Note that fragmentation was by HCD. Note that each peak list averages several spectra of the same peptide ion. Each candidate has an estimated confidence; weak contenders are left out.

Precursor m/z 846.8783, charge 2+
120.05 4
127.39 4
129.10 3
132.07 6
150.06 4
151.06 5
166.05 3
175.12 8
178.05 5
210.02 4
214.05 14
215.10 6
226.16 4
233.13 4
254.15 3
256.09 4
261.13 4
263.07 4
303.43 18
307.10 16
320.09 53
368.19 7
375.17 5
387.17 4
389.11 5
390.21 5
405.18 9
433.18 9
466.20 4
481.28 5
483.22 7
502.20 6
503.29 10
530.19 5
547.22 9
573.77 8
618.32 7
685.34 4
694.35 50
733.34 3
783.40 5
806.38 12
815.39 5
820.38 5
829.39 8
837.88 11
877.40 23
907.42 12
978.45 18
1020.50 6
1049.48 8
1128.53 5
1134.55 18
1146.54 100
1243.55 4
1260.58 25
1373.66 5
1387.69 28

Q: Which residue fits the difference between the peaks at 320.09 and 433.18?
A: Here the gap is 113.09, a match for leucine or isoleucine (L/I) with its residue mass of 113.08.

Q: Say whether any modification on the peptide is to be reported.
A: Yes. To be listed: oxidation on M3.

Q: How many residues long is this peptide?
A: 17 amino acid residues.

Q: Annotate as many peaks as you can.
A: 175.12: y1 +R, 390.21: y4 +GGT, 503.29: y5 +L, 618.32: y6 +D, 733.34: y7 +D, 820.38: y8 +S, 877.40: y9 +G, 978.45: y10 +T, 1049.48: y11 +A, 1146.54: y12 +P, 573.77: y12++, 1260.58: y13 +N, 1373.66: y14 +I, 320.09: b3 +GDM(+15.99), 433.18: b4 +I, 547.22: b5 +N, 1128.53: y12-H2O, 1243.55: y13-NH3, 256.09: b3-CH4SO, 483.22: b5-CH4SO, 530.19: b5-NH3, 405.18: a4, 837.88: p-H2O++, 233.13: internal-M(+15.99)I-CO, 261.13: internal-M(+15.99)I, 263.07: internal-DM(+15.99), 375.17: internal-M(+15.99)IN

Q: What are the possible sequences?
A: GDM(+15.99)INPATGSDDLGGTR
Confidence: 99%

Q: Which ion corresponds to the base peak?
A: The peak at m/z 1146.54 comes from y12, that is, the last 12 residues (PATGSDDLGGTR), charge 1+.

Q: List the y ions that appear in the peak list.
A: y1, y4, y5, y6, y7, y8, y9, y10, y11, y12, y13 and y14.